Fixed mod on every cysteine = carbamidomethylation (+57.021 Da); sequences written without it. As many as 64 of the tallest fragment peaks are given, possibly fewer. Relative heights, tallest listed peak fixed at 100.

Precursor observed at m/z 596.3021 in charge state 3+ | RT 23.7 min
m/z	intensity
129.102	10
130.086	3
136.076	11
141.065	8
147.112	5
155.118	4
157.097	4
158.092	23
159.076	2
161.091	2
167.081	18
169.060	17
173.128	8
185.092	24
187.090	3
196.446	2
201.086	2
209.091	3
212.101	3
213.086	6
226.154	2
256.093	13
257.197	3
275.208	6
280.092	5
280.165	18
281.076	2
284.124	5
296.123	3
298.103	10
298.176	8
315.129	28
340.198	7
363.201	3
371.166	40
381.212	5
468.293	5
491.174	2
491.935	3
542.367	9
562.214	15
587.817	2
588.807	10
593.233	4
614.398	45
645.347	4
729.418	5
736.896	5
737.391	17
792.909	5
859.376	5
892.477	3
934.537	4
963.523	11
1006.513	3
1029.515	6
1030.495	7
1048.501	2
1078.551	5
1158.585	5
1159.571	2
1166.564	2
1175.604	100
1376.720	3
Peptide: NAEPSIPDAYDPNKKK (99%)
Elemental formula: C78H123N21O27; Calculated monoisotopic mass: 1785.8897 Da; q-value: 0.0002; Source protein: Catalase-peroxidase (katG, A0A8S8ZXI8); Protein positions: 329-344; Species: Sordaria macrospora; Neutral mass: 1785.884 Da; Order taken from the database: N1-E3, P4-I6, A9-Y10, P12-K14
Peaks accounted for: y1-H2O (129.102); y1-NH3 (130.086); imm Y (136.076); y1 (147.112); internal-PS-CO (157.097); a2 (158.092); internal-PS-H2O (167.081); b2-NH3 (169.060); internal-PS (185.092); internal-AE (201.086); internal-PN (212.101); internal-PD (213.086); y2-H2O (257.197); y2 (275.208); internal-PSI-H2O (280.165); internal-PDA (284.124); b3-NH3 (298.103); internal-PSI (298.176); b3 (315.129); internal-PNK (340.198); internal-PNKK (468.293); internal-PDAYD (562.214); y5 (614.398); y6 (729.418); y13(2+) (736.896); y8 (963.523); y9 (1078.551); y10-NH3 (1158.585); y10 (1175.604)

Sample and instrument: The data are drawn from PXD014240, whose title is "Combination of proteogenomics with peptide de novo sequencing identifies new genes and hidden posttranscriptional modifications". Species sampled: Sordaria macrospora. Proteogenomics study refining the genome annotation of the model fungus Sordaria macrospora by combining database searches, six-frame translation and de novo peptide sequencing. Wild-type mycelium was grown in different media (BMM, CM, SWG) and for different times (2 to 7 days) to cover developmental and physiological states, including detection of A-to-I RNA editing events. Experimental condition: strain: R19027 (wild type); genotype: wild type; genome: PRJNA391581; material: mycelium; time: 7 days; medium: BMM liquid medium; method: trypsin digestion, pH 8. The digesting enzyme was trypsin.